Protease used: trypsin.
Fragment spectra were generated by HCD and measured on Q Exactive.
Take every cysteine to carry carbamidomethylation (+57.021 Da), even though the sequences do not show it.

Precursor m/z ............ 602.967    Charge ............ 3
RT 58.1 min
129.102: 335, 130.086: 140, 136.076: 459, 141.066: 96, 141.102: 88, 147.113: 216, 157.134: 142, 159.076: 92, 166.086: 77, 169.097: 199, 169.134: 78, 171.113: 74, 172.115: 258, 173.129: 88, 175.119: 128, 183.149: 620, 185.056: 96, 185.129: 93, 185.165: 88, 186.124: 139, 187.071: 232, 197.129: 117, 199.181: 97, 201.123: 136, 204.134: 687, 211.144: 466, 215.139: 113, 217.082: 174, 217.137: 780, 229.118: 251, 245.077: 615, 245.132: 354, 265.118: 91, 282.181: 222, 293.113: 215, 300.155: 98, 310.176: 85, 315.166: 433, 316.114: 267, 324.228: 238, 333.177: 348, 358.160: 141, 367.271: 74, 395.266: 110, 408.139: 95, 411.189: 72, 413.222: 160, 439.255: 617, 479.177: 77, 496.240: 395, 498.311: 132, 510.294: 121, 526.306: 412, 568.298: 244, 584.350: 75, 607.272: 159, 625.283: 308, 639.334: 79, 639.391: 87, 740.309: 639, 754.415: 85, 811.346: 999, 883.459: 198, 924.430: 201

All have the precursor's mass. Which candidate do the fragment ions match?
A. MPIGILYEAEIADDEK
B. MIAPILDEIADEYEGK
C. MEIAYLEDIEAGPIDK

Answer: B
Totals of matched b and y ions: 1 for A, 14 for B and 1 for C.

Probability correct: 0.99
Peak labels:
147.113 → y1 +K
204.134 → y2 +G
333.177 → y3 +E
496.240 → y4 +Y
625.283 → y5 +E
740.309 → y6 +D
811.346 → y7 +A
924.430 → y8 +I
245.132 → b2 +MI
413.222 → b4 +AP
526.306 → b5 +I
639.391 → b6 +L
754.415 → b7 +D
883.459 → b8 +E
129.102 → y1-H2O
130.086 → y1-NH3
186.124 → y2-H2O
315.166 → y3-H2O
607.272 → y5-H2O
217.137 → a2
498.311 → a5
141.102 → int(AP-CO)
157.134 → int(IA-CO)
159.076 → int(AD-CO)
169.097 → int(AP)
183.149 → int(PI-CO)
185.129 → int(IA)
187.071 → int(AD)
201.123 → int(LD-CO)
211.144 → int(PI)
217.082 → int(DE-CO)
229.118 → int(LD)
245.077 → int(DE)
265.118 → int(EY-CO)
282.181 → int(IAP)
293.113 → int(EY)
300.155 → int(IAD)
316.114 → int(ADE)
324.228 → int(PIL)
358.160 → int(LDE)
395.266 → int(IAPI)
408.139 → int(DEY)
439.255 → int(PILD)
479.177 → int(ADEY)
568.298 → int(PILDE)
136.076 → imm(Y)